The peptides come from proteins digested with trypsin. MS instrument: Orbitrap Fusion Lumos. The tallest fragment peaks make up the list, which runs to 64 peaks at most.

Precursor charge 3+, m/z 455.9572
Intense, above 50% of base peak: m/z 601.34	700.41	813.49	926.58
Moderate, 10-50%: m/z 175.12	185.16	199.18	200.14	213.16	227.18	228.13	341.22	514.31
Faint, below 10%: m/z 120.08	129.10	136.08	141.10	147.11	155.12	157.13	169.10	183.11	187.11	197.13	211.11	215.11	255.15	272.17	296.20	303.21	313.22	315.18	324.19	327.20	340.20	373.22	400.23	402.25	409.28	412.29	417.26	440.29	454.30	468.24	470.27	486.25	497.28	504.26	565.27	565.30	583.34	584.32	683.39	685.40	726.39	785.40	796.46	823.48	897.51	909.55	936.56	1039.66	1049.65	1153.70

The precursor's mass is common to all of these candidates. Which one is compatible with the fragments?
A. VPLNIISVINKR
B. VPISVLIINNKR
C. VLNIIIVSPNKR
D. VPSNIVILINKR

Answer: C, VLNIIIVSPNKR. Totals of matched b and y ions: 4 for A, 4 for B, 13 for C and 4 for D.

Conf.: 0.99
Ions assigned: y7 (813.49), y6 (700.41), y8 (926.58), y5 (601.34), internal LN (228.13), internal LN-CO (200.14), a2 (185.16), internal LNI (341.22), y4 (514.31), internal II-CO (199.18), b2 (213.16), y1 (175.12), internal II (227.18), b3 (327.20), y4-NH3 (497.28), internal LNII (454.30), y10 (1153.70), y9 (1039.66), y5-NH3 (584.32), y7-NH3 (796.46), y8-NH3 (909.55), b4 (440.29), y6-NH3 (683.39), internal VS (187.11), internal PNK (340.20), a4 (412.29), y3 (417.26), internal VS-H2O (169.10), y2 (303.21), y3-NH3 (400.23)